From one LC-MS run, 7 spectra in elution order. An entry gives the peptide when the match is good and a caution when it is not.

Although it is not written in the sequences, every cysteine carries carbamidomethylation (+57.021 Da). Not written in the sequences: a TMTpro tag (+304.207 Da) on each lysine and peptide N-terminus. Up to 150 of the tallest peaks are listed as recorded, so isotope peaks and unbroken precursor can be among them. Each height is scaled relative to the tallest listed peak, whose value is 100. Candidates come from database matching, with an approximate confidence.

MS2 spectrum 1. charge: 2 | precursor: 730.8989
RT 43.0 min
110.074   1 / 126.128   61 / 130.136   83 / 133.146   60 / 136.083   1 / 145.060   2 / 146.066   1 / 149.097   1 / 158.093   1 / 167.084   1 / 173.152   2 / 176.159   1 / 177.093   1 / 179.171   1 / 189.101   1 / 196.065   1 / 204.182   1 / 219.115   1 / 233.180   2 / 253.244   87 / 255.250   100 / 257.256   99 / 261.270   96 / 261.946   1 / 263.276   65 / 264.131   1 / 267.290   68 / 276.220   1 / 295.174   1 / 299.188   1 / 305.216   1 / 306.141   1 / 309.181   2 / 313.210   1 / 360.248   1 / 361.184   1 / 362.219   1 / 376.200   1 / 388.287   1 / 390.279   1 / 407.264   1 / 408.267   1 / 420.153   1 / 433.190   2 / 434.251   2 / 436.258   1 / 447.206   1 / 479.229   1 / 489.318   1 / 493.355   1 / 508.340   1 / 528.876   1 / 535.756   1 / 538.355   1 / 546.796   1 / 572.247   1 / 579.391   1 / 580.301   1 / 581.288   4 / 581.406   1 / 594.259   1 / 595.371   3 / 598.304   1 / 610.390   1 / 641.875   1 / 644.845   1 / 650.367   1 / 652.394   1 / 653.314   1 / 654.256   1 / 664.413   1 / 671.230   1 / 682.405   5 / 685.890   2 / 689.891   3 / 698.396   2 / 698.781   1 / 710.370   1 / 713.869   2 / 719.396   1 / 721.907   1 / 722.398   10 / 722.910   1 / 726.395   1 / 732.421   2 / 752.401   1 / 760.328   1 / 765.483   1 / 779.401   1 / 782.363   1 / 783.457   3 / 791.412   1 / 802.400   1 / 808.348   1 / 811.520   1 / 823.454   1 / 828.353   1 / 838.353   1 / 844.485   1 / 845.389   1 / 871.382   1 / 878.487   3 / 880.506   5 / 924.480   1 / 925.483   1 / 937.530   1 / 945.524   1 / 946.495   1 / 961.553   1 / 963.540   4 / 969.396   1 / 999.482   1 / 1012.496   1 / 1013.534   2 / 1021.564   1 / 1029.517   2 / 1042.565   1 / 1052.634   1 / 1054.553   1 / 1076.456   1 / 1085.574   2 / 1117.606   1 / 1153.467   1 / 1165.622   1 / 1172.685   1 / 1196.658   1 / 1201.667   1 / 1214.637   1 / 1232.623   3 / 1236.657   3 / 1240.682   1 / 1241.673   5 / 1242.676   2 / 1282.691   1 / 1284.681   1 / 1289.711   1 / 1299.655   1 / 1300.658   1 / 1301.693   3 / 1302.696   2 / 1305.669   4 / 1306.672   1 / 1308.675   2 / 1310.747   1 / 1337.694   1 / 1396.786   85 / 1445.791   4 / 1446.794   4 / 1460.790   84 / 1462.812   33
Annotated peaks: y2 +SK = 538.355, y3 +G = 595.371, y4 +S = 682.405, y5 +T = 783.457, y6 +P = 880.506, b1 +E = 434.251, b2 +M[Oxidation] = 581.288, b4 +PT = 779.401, y7-CH4SO = 963.540, prec-H2O^2+ = 721.907, prec-NH3^2+ = 722.398, prec = 1460.790, cleaved tag = 305.216, tag reporter = 126.128, tag reporter = 130.136, tag reporter = 133.146
Candidate sequences:
  EM[Oxidation]PTSGSK	90%

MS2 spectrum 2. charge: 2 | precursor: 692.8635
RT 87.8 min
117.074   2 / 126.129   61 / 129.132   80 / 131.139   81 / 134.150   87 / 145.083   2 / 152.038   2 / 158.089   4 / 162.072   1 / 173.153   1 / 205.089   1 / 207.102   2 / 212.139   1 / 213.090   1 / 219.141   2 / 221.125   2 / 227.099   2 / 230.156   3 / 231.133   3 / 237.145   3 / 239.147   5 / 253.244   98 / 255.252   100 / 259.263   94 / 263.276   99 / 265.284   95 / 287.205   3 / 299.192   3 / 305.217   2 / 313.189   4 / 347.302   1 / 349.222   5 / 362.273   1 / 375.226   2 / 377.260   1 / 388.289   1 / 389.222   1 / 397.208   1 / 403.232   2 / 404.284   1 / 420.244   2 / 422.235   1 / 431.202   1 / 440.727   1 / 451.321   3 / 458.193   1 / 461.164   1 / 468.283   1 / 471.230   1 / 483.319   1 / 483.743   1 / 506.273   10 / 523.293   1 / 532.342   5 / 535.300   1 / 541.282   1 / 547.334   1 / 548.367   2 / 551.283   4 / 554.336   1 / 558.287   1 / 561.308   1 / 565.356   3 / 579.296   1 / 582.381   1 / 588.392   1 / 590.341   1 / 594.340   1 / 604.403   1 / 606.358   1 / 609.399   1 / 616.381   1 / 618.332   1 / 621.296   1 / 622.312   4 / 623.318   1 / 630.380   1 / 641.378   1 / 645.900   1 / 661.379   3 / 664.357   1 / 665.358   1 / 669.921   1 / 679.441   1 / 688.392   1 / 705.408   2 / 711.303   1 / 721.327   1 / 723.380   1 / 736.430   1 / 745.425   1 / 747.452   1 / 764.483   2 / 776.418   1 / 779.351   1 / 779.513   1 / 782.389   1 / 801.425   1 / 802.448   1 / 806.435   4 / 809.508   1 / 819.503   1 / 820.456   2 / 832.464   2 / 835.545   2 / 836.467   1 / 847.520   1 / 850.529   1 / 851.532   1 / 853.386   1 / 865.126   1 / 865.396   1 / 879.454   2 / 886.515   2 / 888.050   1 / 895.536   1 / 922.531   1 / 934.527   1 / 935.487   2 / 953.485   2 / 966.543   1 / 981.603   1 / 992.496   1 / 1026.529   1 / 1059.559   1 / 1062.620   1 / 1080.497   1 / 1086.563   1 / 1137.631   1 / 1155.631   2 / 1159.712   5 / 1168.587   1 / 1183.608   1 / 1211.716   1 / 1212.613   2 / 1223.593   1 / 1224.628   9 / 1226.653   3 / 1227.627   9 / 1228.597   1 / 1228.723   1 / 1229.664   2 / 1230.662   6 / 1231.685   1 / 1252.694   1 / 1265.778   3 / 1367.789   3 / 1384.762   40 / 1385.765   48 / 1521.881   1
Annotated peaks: y4 = 506.273, y5 +D = 621.296, y7 +TM = 853.386, b1 +V = 404.284, b2 +Q = 532.342, b5 +TMD = 879.454, b6 +F = 1026.529, cleaved tag = 305.217, tag reporter = 126.129, tag reporter = 129.132, tag reporter = 131.139, tag reporter = 134.150
Candidate sequences:
  VQTMDFSPR	90%

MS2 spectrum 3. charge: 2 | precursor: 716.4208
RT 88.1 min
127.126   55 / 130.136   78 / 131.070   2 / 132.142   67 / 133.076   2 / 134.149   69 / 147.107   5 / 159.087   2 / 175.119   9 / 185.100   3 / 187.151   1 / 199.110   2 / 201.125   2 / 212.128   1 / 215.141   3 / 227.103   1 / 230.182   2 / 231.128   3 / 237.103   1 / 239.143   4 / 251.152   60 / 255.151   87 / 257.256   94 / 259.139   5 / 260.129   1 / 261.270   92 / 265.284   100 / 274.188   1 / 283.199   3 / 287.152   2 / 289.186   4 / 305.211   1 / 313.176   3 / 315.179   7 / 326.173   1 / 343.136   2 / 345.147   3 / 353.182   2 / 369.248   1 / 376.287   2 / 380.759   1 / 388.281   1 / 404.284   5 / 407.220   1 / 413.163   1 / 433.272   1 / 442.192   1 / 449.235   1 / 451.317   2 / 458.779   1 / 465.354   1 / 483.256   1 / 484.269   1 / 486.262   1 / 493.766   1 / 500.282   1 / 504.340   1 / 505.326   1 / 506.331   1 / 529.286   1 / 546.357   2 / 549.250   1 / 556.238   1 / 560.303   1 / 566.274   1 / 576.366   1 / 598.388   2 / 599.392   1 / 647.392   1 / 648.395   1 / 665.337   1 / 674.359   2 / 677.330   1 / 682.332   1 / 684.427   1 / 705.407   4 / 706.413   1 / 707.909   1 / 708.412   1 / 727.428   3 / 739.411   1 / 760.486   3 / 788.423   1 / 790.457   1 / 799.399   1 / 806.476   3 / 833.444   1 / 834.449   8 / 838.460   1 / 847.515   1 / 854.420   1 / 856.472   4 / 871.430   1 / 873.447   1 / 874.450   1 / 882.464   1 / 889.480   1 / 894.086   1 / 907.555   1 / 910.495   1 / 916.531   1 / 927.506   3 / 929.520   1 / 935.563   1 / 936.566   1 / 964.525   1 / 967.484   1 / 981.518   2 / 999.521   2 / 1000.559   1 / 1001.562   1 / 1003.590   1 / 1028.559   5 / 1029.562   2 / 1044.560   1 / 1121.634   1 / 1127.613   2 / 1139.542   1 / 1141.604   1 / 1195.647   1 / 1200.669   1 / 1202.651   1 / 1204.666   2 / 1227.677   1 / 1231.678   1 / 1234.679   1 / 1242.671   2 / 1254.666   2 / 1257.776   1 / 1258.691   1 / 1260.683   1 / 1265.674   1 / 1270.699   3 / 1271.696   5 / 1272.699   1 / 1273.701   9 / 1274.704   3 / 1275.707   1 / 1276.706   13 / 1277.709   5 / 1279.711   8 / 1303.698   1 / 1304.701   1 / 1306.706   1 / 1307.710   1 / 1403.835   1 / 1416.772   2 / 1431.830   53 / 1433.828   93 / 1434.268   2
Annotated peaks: y1 +K = 451.317, y2 +F = 598.388, y3 +E = 727.428, y4 +E = 856.472, y5 +A = 927.506, y6 +T = 1028.559, b1 +V = 404.284, b2 +T = 505.326, b3 +A = 576.366, b4 +E = 705.407, b5 +E = 834.449, b6 +F = 981.518, y4-H2O = 838.460, a1 = 376.287, prec-NH3^2+ = 707.909, prec = 1431.830, cleaved tag = 305.211, tag reporter = 127.126, tag reporter = 130.136, tag reporter = 132.142, tag reporter = 134.149, b2 isotope = 506.331, y2 isotope = 599.392, b4 isotope = 706.413, y6 isotope = 1029.562
Candidate sequences:
  VTAEEFK	90%
Species: Cricetulus griseus
Looks chimeric with: GALTLSSPEVR/2 at m/z 717.42, with y1 = 175.119, y2 = 274.188, b2 = 433.272, y4 = 500.282, b3 = 546.357, b5 = 760.486, b6 = 847.515, y9 = 1001.562

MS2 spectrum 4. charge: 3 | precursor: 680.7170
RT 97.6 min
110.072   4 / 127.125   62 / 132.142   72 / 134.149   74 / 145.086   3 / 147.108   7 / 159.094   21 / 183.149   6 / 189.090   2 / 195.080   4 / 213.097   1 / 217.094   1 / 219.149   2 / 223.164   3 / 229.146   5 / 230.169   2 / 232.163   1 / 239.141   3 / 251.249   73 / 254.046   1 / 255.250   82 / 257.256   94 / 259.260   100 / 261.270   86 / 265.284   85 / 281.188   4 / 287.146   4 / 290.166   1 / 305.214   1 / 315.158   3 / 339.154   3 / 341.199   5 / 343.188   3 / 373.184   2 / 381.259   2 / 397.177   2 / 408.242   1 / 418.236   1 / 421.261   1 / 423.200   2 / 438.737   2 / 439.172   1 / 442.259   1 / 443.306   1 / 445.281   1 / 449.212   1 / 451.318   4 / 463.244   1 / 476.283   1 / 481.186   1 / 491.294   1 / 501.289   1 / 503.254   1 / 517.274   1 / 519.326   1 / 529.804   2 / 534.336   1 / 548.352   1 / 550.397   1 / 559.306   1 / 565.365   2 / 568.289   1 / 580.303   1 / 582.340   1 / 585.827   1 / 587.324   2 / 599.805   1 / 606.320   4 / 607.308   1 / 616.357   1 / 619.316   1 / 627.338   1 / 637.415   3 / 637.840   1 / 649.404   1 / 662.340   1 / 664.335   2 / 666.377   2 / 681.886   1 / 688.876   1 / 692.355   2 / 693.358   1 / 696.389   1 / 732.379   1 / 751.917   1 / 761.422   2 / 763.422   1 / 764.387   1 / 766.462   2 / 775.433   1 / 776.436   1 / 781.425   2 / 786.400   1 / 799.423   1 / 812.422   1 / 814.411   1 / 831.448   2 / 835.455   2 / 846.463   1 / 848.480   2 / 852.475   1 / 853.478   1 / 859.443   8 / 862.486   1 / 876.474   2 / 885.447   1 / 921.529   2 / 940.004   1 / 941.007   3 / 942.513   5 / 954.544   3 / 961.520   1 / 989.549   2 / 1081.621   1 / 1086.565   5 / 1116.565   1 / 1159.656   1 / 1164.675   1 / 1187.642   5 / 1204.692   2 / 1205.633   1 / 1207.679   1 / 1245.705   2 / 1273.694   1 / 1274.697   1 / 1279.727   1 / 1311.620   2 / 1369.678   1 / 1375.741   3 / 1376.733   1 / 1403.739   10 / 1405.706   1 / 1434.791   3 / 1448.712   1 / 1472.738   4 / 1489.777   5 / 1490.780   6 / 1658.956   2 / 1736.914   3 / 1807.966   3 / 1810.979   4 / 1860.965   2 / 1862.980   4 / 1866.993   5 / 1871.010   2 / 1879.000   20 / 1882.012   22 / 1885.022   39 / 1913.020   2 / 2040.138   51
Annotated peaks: y1 +K = 451.318, y2 +V = 550.397, y3 +S = 637.415, y4 +E = 766.462, y6 +TS = 954.544, y8 +PL = 1164.675, y11^2+ +DRN = 775.433, b1 +W = 491.294, b2 +D = 606.320, b4 +RN = 876.474, b4^2+ = 438.737, b7 +PLT = 1187.642, b8 +S = 1274.697, b8^2+ = 637.840, b9 +E = 1403.739, b10 +S = 1490.780, b4-NH3 = 859.443, b10-H2O = 1472.738, b11-H2O^2+ = 786.400, a7 = 1159.656, prec = 2040.138, W immonium = 159.094, cleaved tag = 305.214, tag reporter = 127.125, tag reporter = 132.142, tag reporter = 134.149
Candidate sequences:
  WDRNPLTSESVK	90%
Species: Cricetulus griseus

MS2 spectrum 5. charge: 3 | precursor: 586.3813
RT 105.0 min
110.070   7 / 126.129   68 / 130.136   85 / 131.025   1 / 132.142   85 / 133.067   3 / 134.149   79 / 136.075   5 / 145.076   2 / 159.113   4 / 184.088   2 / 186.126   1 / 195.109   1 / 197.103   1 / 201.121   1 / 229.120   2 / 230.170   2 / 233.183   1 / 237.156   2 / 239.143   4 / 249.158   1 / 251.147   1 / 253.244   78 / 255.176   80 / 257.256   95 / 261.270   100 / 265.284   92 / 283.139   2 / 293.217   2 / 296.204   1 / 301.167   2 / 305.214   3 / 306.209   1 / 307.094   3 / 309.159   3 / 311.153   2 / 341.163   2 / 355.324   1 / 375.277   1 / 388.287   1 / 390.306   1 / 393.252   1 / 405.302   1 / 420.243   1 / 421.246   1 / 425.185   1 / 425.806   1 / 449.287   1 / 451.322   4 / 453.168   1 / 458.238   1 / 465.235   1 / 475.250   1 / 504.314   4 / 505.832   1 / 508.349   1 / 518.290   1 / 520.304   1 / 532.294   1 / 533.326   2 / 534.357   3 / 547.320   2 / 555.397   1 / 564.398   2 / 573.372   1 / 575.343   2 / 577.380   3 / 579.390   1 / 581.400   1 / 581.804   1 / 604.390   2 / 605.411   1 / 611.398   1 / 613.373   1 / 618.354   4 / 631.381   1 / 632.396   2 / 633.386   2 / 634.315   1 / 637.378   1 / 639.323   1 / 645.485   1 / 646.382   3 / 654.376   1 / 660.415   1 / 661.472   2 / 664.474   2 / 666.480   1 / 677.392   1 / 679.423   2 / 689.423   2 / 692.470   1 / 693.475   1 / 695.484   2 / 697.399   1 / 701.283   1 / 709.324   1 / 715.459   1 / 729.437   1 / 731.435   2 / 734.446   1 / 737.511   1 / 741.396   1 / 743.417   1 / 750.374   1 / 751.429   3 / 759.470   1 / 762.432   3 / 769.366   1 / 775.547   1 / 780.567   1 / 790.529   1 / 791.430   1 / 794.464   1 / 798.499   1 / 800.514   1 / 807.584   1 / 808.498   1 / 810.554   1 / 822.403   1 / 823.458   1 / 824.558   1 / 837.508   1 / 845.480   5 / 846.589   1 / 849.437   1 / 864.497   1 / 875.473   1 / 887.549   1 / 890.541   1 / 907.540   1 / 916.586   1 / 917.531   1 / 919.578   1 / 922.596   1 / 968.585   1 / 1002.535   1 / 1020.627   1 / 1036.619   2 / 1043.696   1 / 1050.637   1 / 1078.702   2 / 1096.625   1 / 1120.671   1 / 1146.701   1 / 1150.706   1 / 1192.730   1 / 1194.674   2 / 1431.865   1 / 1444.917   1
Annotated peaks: y1 +K = 451.322, y2 +L = 564.398, y3 +D = 679.423, b1 +D = 420.243, b2 +L = 533.326, b4 +IK = 1078.702, y5-NH3^2+ = 604.390, cleaved tag = 305.214, tag reporter = 126.129, tag reporter = 130.136, tag reporter = 132.142, tag reporter = 134.149
Candidate sequences:
  DLIKDLK	35%
  KLLDDIK	25%
  none of these	40%

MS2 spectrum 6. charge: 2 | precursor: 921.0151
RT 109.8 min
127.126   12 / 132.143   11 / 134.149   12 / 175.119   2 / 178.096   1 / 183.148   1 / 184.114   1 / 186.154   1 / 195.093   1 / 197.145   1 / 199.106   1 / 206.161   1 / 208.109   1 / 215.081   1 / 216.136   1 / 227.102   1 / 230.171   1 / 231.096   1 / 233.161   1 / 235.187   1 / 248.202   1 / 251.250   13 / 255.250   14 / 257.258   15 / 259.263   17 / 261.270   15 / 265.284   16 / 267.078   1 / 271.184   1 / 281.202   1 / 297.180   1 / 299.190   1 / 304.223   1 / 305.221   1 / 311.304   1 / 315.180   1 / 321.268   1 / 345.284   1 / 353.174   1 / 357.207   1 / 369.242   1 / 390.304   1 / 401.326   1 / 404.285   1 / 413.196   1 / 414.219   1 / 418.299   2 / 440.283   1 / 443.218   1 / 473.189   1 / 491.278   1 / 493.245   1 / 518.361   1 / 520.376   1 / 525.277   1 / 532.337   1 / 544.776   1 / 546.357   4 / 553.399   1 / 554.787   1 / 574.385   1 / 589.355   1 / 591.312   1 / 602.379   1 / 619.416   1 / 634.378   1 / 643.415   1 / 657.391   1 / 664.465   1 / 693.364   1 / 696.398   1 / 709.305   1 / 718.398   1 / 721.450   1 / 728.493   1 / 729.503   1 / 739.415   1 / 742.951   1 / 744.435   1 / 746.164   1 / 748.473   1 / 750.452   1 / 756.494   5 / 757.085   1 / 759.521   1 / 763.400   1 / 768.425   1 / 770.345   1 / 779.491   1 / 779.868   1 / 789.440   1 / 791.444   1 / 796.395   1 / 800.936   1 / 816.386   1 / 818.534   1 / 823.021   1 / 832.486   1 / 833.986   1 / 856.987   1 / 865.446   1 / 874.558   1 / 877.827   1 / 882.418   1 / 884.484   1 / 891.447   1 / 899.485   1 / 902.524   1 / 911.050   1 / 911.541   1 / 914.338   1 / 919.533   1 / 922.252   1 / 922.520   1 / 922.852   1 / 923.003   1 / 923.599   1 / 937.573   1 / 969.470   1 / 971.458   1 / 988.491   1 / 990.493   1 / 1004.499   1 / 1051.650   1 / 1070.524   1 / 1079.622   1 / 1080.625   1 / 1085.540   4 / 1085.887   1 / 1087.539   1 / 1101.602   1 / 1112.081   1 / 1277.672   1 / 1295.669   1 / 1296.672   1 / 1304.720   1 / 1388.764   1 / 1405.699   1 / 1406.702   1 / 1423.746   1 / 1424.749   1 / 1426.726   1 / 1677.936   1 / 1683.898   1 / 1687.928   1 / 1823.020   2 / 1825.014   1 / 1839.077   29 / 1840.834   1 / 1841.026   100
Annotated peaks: y1 +R = 175.119, y9 = 988.491, y10 +P = 1085.540, y12 +PL = 1295.669, y13 +Q = 1423.746, b1 +L = 418.299, b2 +Q = 546.357, b3 +P = 643.415, b4 +L = 756.494, y9-NH3 = 971.458, y12-H2O = 1277.672, a1 = 390.304, a2 = 518.361, prec = 1841.026, tag reporter = 127.126, tag reporter = 132.143, tag reporter = 134.149, y12 isotope = 1296.672, y13 isotope = 1424.749
Candidate sequences:
  LQPLPPECVGSAIR	90%

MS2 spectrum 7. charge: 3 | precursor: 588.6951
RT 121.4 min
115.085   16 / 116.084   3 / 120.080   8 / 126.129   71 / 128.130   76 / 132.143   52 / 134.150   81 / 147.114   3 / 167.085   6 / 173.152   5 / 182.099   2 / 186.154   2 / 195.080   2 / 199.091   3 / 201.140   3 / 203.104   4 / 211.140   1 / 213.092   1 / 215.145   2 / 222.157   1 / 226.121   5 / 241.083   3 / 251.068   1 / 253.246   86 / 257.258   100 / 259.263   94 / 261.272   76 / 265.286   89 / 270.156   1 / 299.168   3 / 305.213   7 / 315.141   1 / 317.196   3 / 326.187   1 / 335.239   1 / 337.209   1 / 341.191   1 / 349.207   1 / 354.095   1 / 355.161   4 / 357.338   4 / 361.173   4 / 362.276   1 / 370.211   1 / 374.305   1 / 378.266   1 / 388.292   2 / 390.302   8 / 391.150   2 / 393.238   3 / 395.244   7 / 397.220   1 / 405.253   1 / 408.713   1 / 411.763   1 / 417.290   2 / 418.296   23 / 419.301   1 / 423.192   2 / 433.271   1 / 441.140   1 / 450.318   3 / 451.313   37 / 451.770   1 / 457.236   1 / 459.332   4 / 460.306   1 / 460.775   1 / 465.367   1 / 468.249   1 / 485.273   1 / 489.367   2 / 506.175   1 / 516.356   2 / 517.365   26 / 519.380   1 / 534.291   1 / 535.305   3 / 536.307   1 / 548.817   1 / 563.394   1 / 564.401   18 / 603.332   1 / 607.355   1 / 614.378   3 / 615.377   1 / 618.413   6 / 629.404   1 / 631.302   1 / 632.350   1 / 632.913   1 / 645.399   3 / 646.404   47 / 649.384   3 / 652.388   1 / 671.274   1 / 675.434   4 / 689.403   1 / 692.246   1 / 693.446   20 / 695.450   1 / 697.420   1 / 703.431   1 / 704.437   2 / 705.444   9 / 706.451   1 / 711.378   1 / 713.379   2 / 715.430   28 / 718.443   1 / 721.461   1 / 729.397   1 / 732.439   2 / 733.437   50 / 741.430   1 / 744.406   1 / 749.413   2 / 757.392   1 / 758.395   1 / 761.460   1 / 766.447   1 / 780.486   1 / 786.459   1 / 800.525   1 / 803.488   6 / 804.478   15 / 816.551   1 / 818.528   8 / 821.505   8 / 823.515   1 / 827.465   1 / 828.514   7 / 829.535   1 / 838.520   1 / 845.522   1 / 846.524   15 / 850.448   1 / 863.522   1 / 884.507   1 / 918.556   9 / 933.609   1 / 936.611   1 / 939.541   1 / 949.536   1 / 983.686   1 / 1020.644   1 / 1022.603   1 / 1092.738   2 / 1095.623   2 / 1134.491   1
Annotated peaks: y1 +K = 451.313, y2 +I = 564.401, y3 +E = 693.446, y4 +Q = 821.505, y5 +P = 918.556, b1 +L = 418.296, b2 +V = 517.365, b3 +E = 646.404, b4 +S = 733.437, b5 +L = 846.524, y3-H2O = 675.434, y4-H2O = 803.488, y4-NH3 = 804.478, b4-H2O = 715.430, b5-H2O = 828.514, a1 = 390.302, a2 = 489.367, a3 = 618.413, a4 = 705.444, a5 = 818.528, internal-PQE = 355.161, cleaved tag = 305.213, tag reporter = 126.129, tag reporter = 128.130, tag reporter = 132.143, tag reporter = 134.150, b1 isotope = 419.301, a4 isotope = 706.451
Candidate sequences:
  LVESLPQEIK	99%

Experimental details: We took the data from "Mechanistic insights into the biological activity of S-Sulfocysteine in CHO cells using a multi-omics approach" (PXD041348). Biological source: Cricetulus griseus. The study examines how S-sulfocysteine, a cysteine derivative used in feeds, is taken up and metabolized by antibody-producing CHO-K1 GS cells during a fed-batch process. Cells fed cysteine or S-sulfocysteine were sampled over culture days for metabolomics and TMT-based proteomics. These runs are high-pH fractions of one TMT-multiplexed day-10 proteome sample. Recorded for this sample: run type: fraction series; strain: CHO-K1 GS; material: cells; extract: tryptic peptides, high pH reversed-phase fraction; fraction: fraction 3. Enzyme used for proteolysis: trypsin. The data come from timsTOF Pro.